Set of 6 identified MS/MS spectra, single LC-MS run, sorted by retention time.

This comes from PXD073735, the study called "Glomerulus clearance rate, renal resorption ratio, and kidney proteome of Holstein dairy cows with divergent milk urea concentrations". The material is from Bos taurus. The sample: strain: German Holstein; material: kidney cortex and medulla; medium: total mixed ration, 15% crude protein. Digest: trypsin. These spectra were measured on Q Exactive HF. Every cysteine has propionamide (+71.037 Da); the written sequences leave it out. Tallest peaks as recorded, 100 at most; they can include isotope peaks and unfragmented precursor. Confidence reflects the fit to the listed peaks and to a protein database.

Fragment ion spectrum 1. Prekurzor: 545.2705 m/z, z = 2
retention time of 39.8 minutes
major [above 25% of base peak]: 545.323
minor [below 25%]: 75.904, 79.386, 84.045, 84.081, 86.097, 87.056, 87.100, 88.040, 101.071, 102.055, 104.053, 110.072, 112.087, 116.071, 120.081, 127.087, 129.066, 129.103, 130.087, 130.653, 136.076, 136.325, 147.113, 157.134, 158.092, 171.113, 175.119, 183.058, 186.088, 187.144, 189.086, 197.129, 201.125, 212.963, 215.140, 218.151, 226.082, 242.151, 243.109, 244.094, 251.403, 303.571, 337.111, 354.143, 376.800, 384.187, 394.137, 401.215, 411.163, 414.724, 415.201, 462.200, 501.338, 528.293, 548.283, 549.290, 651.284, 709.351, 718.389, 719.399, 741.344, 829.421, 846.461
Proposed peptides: {"ENQGLFPER": "very high, 99%"}
Mass error: +1.3 ppm; Source protein: WD repeat domain 73 (WDR73, A0AAA9TA72); Taxon: Bos taurus
Ion assignments: 175.119 [y1], 401.215 [y3], 548.283 [y4], 718.389 [y6], 244.094 [b2], 158.092 [y1-NH3], 384.187 [y3-NH3], 829.421 [y7-NH3], 414.724 [y7-H2O++], 226.082 [b2-H2O], 354.143 [b3-H2O], 411.163 [b4-H2O], 102.055 [a1], 171.113 [int(GL)], 186.088 [int(QG)], 243.109 [int(NQ)], 84.045 [immonium E-H2O], 86.097 [immonium L/I], 87.056 [immonium N], 101.071 [immonium Q], 112.087 [immonium R-NH3], 120.081 [immonium F], 87.100 [immonium L/I isotope], 549.290 [y4 isotope], 719.399 [y6 isotope]

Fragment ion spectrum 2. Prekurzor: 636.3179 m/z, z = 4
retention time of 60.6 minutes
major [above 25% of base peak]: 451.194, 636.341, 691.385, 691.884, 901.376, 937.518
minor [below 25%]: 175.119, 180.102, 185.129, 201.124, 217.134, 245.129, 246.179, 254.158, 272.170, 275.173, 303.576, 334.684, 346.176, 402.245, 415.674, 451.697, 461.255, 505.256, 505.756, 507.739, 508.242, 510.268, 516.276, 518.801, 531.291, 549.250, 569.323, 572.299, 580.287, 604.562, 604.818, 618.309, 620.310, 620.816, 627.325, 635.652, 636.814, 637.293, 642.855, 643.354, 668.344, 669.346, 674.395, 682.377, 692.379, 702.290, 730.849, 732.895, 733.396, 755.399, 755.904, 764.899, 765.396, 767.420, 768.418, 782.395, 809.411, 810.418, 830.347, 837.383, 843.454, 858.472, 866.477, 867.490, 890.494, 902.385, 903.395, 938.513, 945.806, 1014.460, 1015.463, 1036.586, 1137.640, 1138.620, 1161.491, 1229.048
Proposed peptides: {"RPEM(+15.99)GDQALM(+15.99)PFTVAVVHEVQR": "very high, 99%"}
Mass error: -1.7 ppm
Ion assignments: 175.119 [y1], 402.245 [y3], 531.291 [y4], 668.344 [y5], 767.420 [y6], 866.477 [y7], 937.518 [y8], 1036.586 [y9], 518.801 [y9++], 1137.640 [y10], 569.323 [y10++], 642.855 [y11++], 691.385 [y12++], 461.255 [y12+++], 764.899 [y13++], 510.268 [y13+++], 254.158 [b2], 702.290 [b6], 830.347 [b7], 415.674 [b7++], 901.376 [b8], 451.194 [b8++], 1014.460 [b9], 507.739 [b9++], 1161.491 [b10], 682.377 [y12-H2O++], 732.895 [y13-CH4SO++], 837.383 [b8-CH4SO], 185.129 [int(AL)], 201.124 [int(TV)], 217.134 [int(PF-CO)], 245.129 [int(PF)], 346.176 [int(PFT)], 451.697 [b8++ isotope], 508.242 [b9++ isotope], 643.354 [y11++ isotope], 669.346 [y5 isotope], 691.884 [y12++ isotope], 733.396 [y13-CH4SO++ isotope], 765.396 [y13++ isotope], 768.418 [y6 isotope], 902.385 [b8 isotope], 903.395 [b8 2nd isotope], 938.513 [y8 isotope], 1015.463 [b9 isotope]

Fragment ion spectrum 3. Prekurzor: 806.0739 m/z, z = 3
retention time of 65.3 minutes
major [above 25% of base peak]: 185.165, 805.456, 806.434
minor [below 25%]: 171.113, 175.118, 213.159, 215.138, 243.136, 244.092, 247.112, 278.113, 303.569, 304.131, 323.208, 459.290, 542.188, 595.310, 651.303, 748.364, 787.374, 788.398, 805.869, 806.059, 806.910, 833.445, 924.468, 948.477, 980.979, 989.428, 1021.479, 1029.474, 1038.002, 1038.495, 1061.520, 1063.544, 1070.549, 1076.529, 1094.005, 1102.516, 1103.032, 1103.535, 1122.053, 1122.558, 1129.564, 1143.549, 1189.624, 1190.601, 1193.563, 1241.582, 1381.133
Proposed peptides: {"VLENNSDLDQVLQDVQM(+15.99)PSKK": "high, 90%"}
Mass error: +2.0 ppm; Source protein: Dipeptidyl peptidase 4 (DPP4, P81425); Taxon: Bos taurus
Ion assignments: 459.290 [y4], 833.445 [y7], 948.477 [y8], 1076.529 [y9], 1189.624 [y10], 595.310 [y10++], 980.979 [y17++], 1038.002 [y18++], 1102.516 [y19++], 213.159 [b2], 1029.474 [y18-NH3++], 1094.005 [y19-NH3++], 185.165 [a2], 244.092 [int(EN)], 1038.495 [y18++ isotope]

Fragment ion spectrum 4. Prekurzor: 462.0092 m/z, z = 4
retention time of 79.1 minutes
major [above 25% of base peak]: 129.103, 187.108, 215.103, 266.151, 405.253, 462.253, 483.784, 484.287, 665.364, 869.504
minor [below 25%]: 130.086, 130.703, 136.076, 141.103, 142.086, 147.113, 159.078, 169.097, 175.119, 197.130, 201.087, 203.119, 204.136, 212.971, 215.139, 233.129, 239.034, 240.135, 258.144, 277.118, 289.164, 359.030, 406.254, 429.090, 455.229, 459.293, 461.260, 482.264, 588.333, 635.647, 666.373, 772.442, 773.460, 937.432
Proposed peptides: {"DVPYPPPLPPAIEAIQK": "high, 90%"}
Mass error: -0.4 ppm
Ion assignments: 147.113 [y1], 459.293 [y4], 588.333 [y5], 772.442 [y7], 869.504 [y8], 483.784 [y9++], 215.103 [b2], 129.103 [y1-H2O], 130.086 [y1-NH3], 258.144 [y2-NH3], 187.108 [a2], 141.103 [int(PA-CO)], 169.097 [int(PA)], 197.130 [int(VP)], 201.087 [int(EA)], 266.151 [int(PPA)], 405.253 [int(PPPL)], 455.229 [int(PYPP)], 482.264 [int(PAIEA)], 665.364 [int(PYPPPL)], 136.076 [immonium Y], 406.254 [int(PPPL) isotope], 484.287 [y9++ isotope], 666.373 [int(PYPPPL) isotope]

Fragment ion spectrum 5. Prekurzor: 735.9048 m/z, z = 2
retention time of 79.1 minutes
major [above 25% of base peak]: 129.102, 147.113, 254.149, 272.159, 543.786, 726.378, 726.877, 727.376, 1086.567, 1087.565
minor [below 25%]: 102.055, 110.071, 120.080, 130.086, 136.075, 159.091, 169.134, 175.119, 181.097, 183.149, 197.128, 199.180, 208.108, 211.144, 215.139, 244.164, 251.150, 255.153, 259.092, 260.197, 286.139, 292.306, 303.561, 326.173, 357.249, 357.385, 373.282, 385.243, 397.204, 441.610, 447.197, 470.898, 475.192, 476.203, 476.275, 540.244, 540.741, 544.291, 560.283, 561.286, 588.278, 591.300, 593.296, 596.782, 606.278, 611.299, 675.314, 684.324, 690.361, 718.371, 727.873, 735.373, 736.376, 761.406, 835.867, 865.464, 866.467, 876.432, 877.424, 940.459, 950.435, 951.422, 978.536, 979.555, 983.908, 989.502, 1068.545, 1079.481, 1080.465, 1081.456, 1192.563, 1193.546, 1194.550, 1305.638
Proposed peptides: {"GTLLPLDAVDLTDK": "very high, 99%"}
Mass error: -1.8 ppm; Source protein: Apoptosis-associated speck-like protein containing a CARD (PYCARD, Q8HXK9); Taxon: Bos taurus
Ion assignments: 147.113 [y1], 476.275 [y4], 591.300 [y5], 690.361 [y6], 761.406 [y7], 876.432 [y8], 989.502 [y9], 1086.567 [y10], 543.786 [y10++], 272.159 [b3], 385.243 [b4], 129.102 [y1-H2O], 130.086 [y1-NH3], 1068.545 [y10-H2O], 254.149 [b3-H2O], 244.164 [a3], 357.249 [a4], 286.139 [int(DAV)], 326.173 [int(PLD)], 397.204 [int(PLDA)], 611.299 [int(PLDAVD)], 255.153 [b3-H2O isotope], 544.291 [y10++ isotope], 1087.565 [y10 isotope]

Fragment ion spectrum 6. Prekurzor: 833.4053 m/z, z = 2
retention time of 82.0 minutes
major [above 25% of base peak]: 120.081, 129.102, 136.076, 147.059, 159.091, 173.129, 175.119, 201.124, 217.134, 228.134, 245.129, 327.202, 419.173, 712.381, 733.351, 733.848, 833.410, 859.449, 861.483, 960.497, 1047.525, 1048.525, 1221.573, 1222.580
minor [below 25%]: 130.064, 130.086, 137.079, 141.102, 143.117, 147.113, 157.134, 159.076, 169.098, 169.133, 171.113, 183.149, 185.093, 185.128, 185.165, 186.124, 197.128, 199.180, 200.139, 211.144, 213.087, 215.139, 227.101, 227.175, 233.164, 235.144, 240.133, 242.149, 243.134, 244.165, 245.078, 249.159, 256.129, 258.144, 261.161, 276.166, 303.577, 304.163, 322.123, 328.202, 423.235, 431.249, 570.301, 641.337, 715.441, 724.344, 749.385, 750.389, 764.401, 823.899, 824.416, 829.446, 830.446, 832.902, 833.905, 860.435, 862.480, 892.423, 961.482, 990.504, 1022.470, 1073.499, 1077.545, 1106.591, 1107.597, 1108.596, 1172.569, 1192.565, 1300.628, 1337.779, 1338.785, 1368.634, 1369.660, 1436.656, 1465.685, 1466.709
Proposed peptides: {"TVPFCSTFAAFFTR": "very high, 99%"}
Mass error: -3.6 ppm; Source protein: Transketolase (TKT, Q6B855); Taxon: Bos taurus
Ion assignments: 175.119 [y1], 276.166 [y2], 423.235 [y3], 570.301 [y4], 641.337 [y5], 712.381 [y6], 859.449 [y7], 960.497 [y8], 1047.525 [y9], 1221.573 [y10], 1368.634 [y11], 1465.685 [y12], 733.351 [y12++], 201.124 [b2], 724.344 [y12-H2O++], 173.129 [a2], 824.416 [parent-H2O++], 833.410 [parent++], 419.173 [int(PFC)], 120.081 [immonium F], 733.848 [y12++ isotope], 833.905 [parent++ isotope], 1048.525 [y9 isotope], 1222.580 [y10 isotope]